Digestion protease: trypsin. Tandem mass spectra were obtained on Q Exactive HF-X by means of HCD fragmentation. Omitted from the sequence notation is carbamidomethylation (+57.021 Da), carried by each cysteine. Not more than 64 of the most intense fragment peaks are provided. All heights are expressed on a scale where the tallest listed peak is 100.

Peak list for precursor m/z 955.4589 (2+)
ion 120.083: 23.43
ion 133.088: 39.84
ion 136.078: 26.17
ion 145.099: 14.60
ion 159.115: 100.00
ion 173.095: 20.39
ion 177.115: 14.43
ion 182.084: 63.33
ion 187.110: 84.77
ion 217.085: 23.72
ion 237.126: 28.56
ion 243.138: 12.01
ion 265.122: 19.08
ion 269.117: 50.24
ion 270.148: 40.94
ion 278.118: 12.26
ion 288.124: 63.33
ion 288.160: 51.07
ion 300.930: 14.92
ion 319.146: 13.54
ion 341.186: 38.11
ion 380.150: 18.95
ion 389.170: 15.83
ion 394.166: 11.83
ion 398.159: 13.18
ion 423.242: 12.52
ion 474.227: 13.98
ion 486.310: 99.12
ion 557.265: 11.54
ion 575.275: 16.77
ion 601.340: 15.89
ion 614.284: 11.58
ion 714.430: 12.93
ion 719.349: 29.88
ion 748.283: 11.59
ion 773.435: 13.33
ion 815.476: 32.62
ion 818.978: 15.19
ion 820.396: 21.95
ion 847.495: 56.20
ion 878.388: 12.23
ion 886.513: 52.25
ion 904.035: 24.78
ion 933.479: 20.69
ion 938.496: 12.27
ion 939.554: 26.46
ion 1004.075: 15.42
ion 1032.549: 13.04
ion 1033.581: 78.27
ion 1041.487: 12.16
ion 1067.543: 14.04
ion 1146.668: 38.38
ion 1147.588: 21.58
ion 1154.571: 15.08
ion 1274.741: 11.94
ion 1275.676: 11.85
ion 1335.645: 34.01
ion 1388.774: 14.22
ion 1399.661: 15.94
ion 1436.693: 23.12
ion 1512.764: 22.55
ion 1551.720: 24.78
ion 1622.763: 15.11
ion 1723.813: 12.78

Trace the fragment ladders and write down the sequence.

Neutral precursor mass: 1908.903 Da, from m/z 955.4589 at charge 2+.

With water plus a proton (19.018) as the starting point, the y ladder from the C-terminus reads:
y1 182.084: +163.066 = Y
y2 269.117: +87.033 = S
y3 398.159: +129.042 = E
y? 719.349: +321.190 = a gap (residues unknown)
y? 820.396: +101.047 = T
y? 933.479: +113.083 = L/I
y? 1032.549: +99.070 = V
y? 1147.588: +115.039 = D
y? 1335.645: +188.057 = possibly G + M
y? 1436.693: +101.048 = T
y? 1551.720: +115.027 = D
y? 1622.763: +71.043 = A
y? 1723.813: +101.050 = T
Remaining mass between the last y ion and MH+: 186.10 = possibly W, or S + V

With a proton (1.007) as the starting point, the b ladder from the N-terminus reads:
b2 187.110: +186.103 = possibly S + V
b3 288.160: +101.050 = T
b? 474.227: +186.067 = possibly W, or A + D, or E + G
b? 575.275: +101.048 = T
b? 1399.661: +824.386 = a gap (residues unknown)
b? 1512.764: +113.103 = L/I
The whole peptide (MH+ - H2O) lies 379.14 above the last b ion, matching a gap (residues unknown)

Between the cleavages of b 1399.661 and y 719.349, by the precursor mass: 208.09 = possibly A + H

What the steps support is {186.103}TADT{188.057}DVLT{208.09}LESY; they leave the rest open. L stands for leucine or isoleucine, which have the same mass.

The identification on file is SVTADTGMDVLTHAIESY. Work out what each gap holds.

Gap 186.103 -> SV (186.100)
Gap 188.057 -> GM (188.062)
Gap 208.09 -> HA (208.096)
The peptide's calculated mass is 1908.878 Da.

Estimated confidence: very strong
Explained peaks: [(159.115, "a2"), (187.110, "b2"), (182.084, "y1"), (288.124, "internal-TAD"), (288.160, "b3"), (269.117, "y2"), (270.148, "b3-H2O"), (341.186, "b4-H2O"), (1335.645, "y12"), (719.349, "y6"), (136.078, "imm Y"), (1551.720, "y14"), (217.085, "internal-DT"), (1436.693, "y13"), (1512.764, "b15"), (820.396, "y7"), (1147.588, "y10"), (933.479, "y8"), (173.095, "internal-TA"), (380.150, "y3-H2O"), (575.275, "b6"), (1399.661, "b14"), (389.170, "internal-TADT"), (1622.763, "y15"), (145.099, "internal-TA-CO"), (474.227, "b5"), (398.159, "y3"), (1032.549, "y9"), (1723.813, "y16"), (423.242, "internal-LTHA"), (243.138, "internal-IE"), (614.284, "b7-H2O"), (557.265, "b6-H2O")]